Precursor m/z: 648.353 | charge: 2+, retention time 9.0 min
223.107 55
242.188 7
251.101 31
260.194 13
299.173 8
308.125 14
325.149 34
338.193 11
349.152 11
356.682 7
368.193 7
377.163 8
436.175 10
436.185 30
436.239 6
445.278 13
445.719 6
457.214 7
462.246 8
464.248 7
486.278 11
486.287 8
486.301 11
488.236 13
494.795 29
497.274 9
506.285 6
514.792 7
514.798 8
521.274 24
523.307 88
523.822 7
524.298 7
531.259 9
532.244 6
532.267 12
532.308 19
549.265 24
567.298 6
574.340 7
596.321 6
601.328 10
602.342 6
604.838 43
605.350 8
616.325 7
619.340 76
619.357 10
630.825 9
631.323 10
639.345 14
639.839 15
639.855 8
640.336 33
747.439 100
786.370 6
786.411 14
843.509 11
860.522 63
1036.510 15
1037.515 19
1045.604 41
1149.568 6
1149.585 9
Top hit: SYGQLKSSGQLK, 0.99
Molecular formula: C56H94N16O19
Calculated monoisotopic mass: 1294.6881 Da
Explained intensity: 71%
Backbone bonds with an ion: 10 of 11
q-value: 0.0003
Order not shown by the fragments: G9-Q10
Fragment assignments:
260.194: y2
445.278: y4
532.308: y5
619.340: y6
747.439: y7
860.522: y8
494.795: y9(2+)
1045.604: y10
523.307: y10(2+)
604.838: y11(2+)
251.101: b2
308.125: b3
436.185: b4
549.265: b5
1036.510: b10
1149.585: b11
242.188: y2-H2O
601.328: y6-H2O
486.278: y9-NH3(2+)
514.792: y10-NH3(2+)
596.321: y11-NH3(2+)
531.259: b5-H2O
532.244: b5-NH3
445.719: b9-H2O(2+)
223.107: a2
521.274: a5
639.345: parent-H2O(2+)
639.839: parent-NH3(2+)
299.173: int(GQL)
349.152: int(YGQ)
1037.515: b10 isotope

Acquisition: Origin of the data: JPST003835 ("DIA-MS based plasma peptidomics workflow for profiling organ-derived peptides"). Taxon: Mus musculus. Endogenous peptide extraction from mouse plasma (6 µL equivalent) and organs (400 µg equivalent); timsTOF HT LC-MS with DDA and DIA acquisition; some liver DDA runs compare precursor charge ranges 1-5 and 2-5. The sample: material: muscle; extract: endogenous peptide extract. Note that the peptides were measured with no protease digestion. MS/MS acquired on timsTOF HT.